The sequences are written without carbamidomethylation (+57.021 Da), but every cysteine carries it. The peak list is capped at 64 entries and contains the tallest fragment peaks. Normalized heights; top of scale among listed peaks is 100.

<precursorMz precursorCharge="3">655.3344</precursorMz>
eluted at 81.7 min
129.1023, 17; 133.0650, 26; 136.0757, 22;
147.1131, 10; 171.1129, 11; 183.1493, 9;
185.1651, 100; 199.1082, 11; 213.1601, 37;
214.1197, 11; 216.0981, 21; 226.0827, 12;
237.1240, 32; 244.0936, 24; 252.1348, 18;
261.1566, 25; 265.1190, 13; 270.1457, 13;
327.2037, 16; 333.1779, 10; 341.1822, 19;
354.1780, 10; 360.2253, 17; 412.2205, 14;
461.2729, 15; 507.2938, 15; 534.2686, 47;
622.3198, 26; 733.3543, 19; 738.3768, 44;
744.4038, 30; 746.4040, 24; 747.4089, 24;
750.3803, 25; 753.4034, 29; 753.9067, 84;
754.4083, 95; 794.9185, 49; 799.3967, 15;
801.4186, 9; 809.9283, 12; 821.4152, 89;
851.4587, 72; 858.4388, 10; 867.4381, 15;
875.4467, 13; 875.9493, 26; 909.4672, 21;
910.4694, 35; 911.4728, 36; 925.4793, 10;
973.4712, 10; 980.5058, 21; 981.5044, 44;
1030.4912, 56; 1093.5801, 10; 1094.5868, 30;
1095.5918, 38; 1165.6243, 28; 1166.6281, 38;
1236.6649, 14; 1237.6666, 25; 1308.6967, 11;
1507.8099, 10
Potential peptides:
  KGGQYPIGGDGIAQDFVGGK | 0.99
Molecular formula: C87H134N24O28
Monoisotopic mass: 1962.9799 Da
Bonds covered: 13 of 19
Taxon: Mycobacterium tuberculosis
Precursor neutral mass: 1962.981 Da
Fragment matches:
* 129.1023 = y1-H2O
* 136.0757 = immonium Y
* 147.1131 = y1
* 214.1197 = VGG internal
* 261.1566 = y3
* 354.1780 = b4-NH3
* 360.2253 = y4
* 507.2938 = y5
* 534.2686 = b5
* 622.3198 = y6
* 733.3543 = y7-NH3
* 744.4038 = b7
* 750.3803 = y7
* 801.4186 = b8
* 821.4152 = y8
* 858.4388 = b9
* 973.4712 = b10
* 1030.4912 = b11
Apparently also in the isolation window: IVNEPTAAALAYGLDKGEK (3+, m/z 654.02): b2 213.1601, b3 327.2037, y3 333.1779, y4 461.2729, y7 746.4040, y8 909.4672, y9 980.5058

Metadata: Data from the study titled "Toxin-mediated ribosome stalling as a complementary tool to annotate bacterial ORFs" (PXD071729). The origin of the sample is Mycobacterium tuberculosis H37Rv. The proteins were cleaved with trypsin. Mass spectrometer: Orbitrap Eclipse.